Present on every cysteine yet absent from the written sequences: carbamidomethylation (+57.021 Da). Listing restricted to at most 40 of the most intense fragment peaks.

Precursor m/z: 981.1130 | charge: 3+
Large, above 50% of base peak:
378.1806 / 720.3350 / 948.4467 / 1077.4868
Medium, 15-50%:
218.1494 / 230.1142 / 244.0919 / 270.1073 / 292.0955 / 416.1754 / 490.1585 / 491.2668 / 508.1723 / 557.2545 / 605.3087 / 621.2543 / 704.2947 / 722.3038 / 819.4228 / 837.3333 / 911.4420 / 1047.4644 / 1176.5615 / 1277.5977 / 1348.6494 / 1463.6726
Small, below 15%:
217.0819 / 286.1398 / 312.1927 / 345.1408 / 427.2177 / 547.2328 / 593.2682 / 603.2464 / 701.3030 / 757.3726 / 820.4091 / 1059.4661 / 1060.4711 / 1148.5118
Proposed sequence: SESGM(+15.99)ITDPITTTQDATVEEVDNLCAK (confidence 99%)
Modifications: oxidation on M5 | Monoisotopic mass: 2940.3216 Da | Error: -1.5 ppm | Intensity explained: 88% | Bond coverage: 18 of 26 | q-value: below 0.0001 | Measured neutral mass: 2940.317 Da
Fragment matches: 217.0819 is b2; 218.1494 is y2; 230.1142 is internal TQ; 244.0919 is internal QD; 292.0955 is internal SGM(+15.99); 312.1927 is internal PIT; 345.1408 is internal TQD; 378.1806 is y3; 416.1754 is internal TQDA; 427.2177 is internal ITDP; 490.1585 is b5-H2O; 491.2668 is y4; 508.1723 is b5; 557.2545 is b6-CH4SO; 603.2464 is b6-H2O; 605.3087 is y5; 621.2543 is b6; 704.2947 is b7-H2O; 720.3350 is y6; 722.3038 is b7; 837.3333 is b8; 948.4467 is y8; 1047.4644 is b10; 1059.4661 is y9-H2O; 1060.4711 is y9-NH3; 1077.4868 is y9; 1148.5118 is b11; 1176.5615 is y10; 1277.5977 is y11; 1348.6494 is y12; 1463.6726 is y13

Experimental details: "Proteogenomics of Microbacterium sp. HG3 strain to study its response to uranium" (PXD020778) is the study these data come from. Organism(s): Microbacterium sp. Experimental condition: strain: HG3. Protease: trypsin. The instrument used was Q Exactive HF.